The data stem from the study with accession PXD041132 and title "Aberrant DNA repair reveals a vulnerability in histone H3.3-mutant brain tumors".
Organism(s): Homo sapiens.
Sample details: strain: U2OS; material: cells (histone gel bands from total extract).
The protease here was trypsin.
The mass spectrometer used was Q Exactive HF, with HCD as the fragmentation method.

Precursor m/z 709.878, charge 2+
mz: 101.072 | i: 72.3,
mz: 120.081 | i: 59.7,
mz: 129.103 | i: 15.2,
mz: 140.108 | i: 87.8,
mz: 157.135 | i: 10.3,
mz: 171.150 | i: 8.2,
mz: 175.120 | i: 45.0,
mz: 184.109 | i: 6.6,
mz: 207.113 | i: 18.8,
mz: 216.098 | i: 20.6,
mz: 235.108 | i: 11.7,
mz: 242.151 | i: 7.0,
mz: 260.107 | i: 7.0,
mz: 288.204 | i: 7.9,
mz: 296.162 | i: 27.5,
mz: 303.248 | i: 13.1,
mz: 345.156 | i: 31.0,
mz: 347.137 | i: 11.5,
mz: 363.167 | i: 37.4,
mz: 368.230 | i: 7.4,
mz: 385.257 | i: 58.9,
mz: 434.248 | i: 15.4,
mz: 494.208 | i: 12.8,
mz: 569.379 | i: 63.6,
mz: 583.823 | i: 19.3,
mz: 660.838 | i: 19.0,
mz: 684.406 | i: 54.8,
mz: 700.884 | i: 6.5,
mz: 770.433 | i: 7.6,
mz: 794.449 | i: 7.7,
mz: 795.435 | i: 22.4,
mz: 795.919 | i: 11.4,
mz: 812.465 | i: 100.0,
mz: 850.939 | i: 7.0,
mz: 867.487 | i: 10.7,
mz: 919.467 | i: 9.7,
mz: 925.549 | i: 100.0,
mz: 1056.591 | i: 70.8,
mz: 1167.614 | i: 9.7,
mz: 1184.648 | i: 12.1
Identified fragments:
101.072 Q immonium
120.081 F immonium
175.120 y1
207.113 a2
216.098 int SQ
235.108 b2
242.151 int LQ
260.107 int QM
288.204 y2
345.156 b3-H2O
347.137 int SQM
363.167 b3
368.230 y3-NH3
385.257 y3
494.208 b4
569.379 y4
583.823 y9-H2O 2+
684.406 y5
794.449 y6-H2O
795.435 y6-NH3
812.465 y6
925.549 y7
1056.591 y8
1167.614 y9-NH3
1184.648 y9
Rank 1: FSQMLQDK[Propionyl]PLR, 0.90
Chemical formula: C63H103N17O18S; Cleavages seen: 9 of 10; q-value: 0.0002; Protein match: Coiled-coil domain-containing protein 86 (CCDC86, Q9H6F5); Protein positions: 254-264; Taxon: Homo sapiens; Precursor neutral mass: 1417.741 Da